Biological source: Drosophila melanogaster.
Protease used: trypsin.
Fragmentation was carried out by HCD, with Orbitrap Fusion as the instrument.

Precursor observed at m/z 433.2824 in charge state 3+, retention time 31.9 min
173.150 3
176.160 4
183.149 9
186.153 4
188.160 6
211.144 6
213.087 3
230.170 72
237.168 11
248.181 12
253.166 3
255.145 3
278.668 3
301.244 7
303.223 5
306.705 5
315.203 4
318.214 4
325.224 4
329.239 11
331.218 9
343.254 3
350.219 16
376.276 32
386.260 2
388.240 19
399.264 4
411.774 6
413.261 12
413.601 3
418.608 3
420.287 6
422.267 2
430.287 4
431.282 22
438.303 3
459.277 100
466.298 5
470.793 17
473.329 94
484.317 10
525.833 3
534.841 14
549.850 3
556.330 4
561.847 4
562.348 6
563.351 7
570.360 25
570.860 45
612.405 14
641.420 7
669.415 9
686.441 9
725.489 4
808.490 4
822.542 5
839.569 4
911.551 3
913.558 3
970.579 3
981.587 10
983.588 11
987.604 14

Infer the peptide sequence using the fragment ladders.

The neutral mass is 1296.825 Da for the 3+ precursor at m/z 433.2824.

y series | from C-terminus | start H2O + H+ (19.018):
y1 376.276: +357.258 = K(+229.16)
y2 473.329: +97.053 = P
y? 839.569: +366.240 = an unread stretch
Interval from the last y ion to the full peptide (MH+): 458.26 = a gap consistent with Q + T, after taking off the terminal +229.16

b ions, from the N-terminus, starting at a proton (1.007):
b1 331.218: +330.211 = T with the terminal +229.16
b2 388.240: +57.022 = G
b3 459.277: +71.037 = A
b4 556.330: +97.053 = P
b5 669.415: +113.085 = L/I
Subtract the last b ion from the whole peptide (MH+, less water): 610.41 = an unread stretch

Between the cleavages of b 669.415 and y 473.329, by the precursor mass: 156.10 = R

The matched sequence, (+229.16)-TGAPLRPK(+229.16), has a theoretical mass of 1296.828 Da. The ladders do not distinguish L from I.

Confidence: confident, 99%
Fragment matches: 183.15 [int PL-CO], 211.14 [int PL], 230.17 [cleaved tag], 237.17 [y2++], 303.22 [a1], 306.71 [y3-NH3++], 331.22 [b1], 376.28 [y1], 388.24 [b2], 411.77 [y5-NH3++], 413.26 [b6++], 420.29 [y5++], 431.28 [a3], 459.28 [b3], 473.33 [y2], 484.32 [y7++], 556.33 [b4], 612.41 [y3-NH3], 641.42 [a5], 669.42 [b5], 725.49 [y4-NH3], 808.49 [b6-NH3], 822.54 [y5-NH3], 839.57 [y5]